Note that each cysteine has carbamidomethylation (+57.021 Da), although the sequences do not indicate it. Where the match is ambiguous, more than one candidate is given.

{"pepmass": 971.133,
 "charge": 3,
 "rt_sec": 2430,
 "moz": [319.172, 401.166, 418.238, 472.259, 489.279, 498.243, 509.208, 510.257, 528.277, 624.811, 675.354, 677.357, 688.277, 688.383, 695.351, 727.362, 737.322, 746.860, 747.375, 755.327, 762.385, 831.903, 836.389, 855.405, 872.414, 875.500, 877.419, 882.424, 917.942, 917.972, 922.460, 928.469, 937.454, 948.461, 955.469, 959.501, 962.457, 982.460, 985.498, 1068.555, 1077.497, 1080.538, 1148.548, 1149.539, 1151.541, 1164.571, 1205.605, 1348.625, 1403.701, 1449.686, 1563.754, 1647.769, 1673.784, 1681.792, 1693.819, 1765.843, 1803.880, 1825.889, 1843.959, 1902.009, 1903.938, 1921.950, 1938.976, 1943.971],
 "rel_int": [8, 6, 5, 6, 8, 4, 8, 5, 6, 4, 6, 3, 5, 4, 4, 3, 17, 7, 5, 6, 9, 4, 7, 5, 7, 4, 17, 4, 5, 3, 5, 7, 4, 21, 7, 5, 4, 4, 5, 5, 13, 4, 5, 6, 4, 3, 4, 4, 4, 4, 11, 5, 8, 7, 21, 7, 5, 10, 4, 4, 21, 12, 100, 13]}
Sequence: LDSPPPSPITEASEAAEAAEADSWAVSGR
P(correct): 90%
Elemental formula: C124H191N33O48 | Monoisotopic mass: 2910.3519 Da | Bonds covered: 12 of 28 | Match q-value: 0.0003 | Protein: 182 kDa tankyrase-1-binding protein (Tnks1bp1, P58871) | Location: 494-522 | Organism: Mus musculus | Order taken from the database: L1-P5, P6-A12, S13-A16, E17-A18, S27-R29
Matched peaks:
319.17	y3
418.24	y4
489.28	y5
675.35	y6
762.39	y7
877.42	y8
948.46	y9
1077.50	y10
1148.55	y11
1348.63	y13
510.26	b5
1205.61	b12
1563.75	b16
472.26	y5-NH3
737.32	y15-NH3^2
401.17	int. EAAE

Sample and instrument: Source organism: Mus musculus. Sample conditions: material: bone marrow myeloma cells; treatment: immunoprecipitation with anti-YBX1 antibody; extract: YBX1 immunoprecipitate, in-gel trypsin digest. The sample was digested using trypsin. Instrument used: Q Exactive HF. Fragmentation used: CID.